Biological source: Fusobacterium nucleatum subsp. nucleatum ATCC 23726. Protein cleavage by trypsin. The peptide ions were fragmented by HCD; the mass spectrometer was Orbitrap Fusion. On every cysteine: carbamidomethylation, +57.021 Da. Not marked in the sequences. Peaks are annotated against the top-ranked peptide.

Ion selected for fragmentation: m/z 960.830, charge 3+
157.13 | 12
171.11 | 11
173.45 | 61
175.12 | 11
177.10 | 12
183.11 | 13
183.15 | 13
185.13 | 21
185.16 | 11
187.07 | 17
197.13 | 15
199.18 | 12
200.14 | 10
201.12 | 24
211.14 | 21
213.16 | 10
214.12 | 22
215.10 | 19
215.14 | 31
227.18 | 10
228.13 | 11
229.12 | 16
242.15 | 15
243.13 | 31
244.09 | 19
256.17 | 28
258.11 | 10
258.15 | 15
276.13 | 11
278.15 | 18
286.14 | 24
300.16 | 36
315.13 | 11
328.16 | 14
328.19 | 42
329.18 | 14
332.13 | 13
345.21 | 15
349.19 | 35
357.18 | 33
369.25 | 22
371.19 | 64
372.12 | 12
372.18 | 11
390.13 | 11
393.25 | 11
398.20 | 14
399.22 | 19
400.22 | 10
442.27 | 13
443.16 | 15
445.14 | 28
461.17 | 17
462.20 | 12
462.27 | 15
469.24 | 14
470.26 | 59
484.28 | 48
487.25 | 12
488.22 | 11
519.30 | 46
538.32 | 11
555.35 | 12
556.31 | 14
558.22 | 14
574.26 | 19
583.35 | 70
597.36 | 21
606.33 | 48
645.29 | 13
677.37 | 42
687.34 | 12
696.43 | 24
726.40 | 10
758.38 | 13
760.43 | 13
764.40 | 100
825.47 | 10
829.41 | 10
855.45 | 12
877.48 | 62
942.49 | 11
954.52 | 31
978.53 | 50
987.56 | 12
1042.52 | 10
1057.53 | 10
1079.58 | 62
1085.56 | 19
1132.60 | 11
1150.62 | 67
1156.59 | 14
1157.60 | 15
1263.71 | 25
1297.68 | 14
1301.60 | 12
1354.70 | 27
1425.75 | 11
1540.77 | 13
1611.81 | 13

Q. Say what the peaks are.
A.
278.15,y2
349.19,y3
462.27,y4
519.30,y5
606.33,y6
677.37,y7
764.40,y8
877.48,y9
978.53,y10
1079.58,y11
1150.62,y12
1297.68,y13
1354.70,y14
1425.75,y15
1540.77,y16
1611.81,y17
215.10,b2
328.19,b3
399.22,b4
470.26,b5
583.35,b6
696.43,b7
825.47,b8
954.52,b9
1085.56,b10
1156.59,b11
1132.60,y12-H2O
442.27,a5
555.35,a6
157.13,IA-CO internal
171.11,GL internal
183.11,IS-H2O internal
185.13,IA internal
187.07,AD internal
197.13,TI-H2O internal
199.18,LI-CO internal
201.12,IS internal
215.14,TI internal
227.18,LI internal
229.12,DI internal
242.15,GLA internal
243.13,IE internal
244.09,DAG internal
256.17,IAA internal
258.11,ADA internal
258.15,SGL internal
276.13,AGF internal
300.16,DIA internal
315.13,ADAG internal
329.18,ASGL internal
332.13,EMA internal
369.25,IAAL internal
371.19,DIAA internal
372.12,EEM-H2O internal
372.18,IEE internal
390.13,EEM internal
461.17,EEMA internal
1157.60,b11+i

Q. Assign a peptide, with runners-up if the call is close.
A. VDIAALIEEMAIADAGFATTISASGLAMK (0.99)

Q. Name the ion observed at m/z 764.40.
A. The annotation at m/z 764.40 is y8, which stands for the last 8 residues (SASGLAMK), charge 1+.

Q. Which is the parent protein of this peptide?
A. Acyl-CoA dehydrogenase, C-terminal domain protein (acdA, D5REL3), residues 67 to 95.

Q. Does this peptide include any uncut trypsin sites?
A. No site was missed.